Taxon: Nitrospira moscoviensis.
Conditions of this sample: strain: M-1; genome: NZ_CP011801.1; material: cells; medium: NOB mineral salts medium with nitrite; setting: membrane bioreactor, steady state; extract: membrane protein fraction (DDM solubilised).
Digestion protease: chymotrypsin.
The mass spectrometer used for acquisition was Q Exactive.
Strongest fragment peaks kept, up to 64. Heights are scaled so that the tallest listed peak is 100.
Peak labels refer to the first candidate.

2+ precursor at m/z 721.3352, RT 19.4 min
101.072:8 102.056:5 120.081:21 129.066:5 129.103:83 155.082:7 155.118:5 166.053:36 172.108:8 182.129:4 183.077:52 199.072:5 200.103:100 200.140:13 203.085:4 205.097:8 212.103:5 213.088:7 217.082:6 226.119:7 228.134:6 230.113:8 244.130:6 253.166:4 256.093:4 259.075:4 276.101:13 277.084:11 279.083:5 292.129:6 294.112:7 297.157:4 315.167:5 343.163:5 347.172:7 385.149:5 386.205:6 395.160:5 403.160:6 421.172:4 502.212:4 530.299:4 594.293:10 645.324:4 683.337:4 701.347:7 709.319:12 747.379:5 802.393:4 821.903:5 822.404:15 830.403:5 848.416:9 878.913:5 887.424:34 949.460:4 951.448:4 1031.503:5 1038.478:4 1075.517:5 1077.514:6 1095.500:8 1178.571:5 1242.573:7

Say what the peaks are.
101.07: imm. Q
102.06: imm. E
120.08: imm. F
166.05: y1
172.11: a2
183.08: b2-NH3
199.07: int SE-H2O
200.10: b2
200.14: int KA
205.10: int FG
217.08: int SE
230.11: y2-CH4SO
244.13: int DK
276.10: y2-H2O
277.08: y2-NH3
292.13: int FGS
294.11: y2
315.17: int DKA
347.17: b3
395.16: y3
421.17: int FGSE
594.29: y5
645.32: y6-CH4SO
709.32: y6
822.40: y7
951.45: y8
1031.50: y10-CH4SO
1038.48: y9
1095.50: y10
1178.57: y11-CH4SO
1242.57: y11

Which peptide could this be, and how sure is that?
1) AQFGSELDKATQM[Oxidation]: almost certain

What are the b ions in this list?
b2 and b3.

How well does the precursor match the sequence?
Theoretical m/z 721.3350; mass error +0.2 ppm.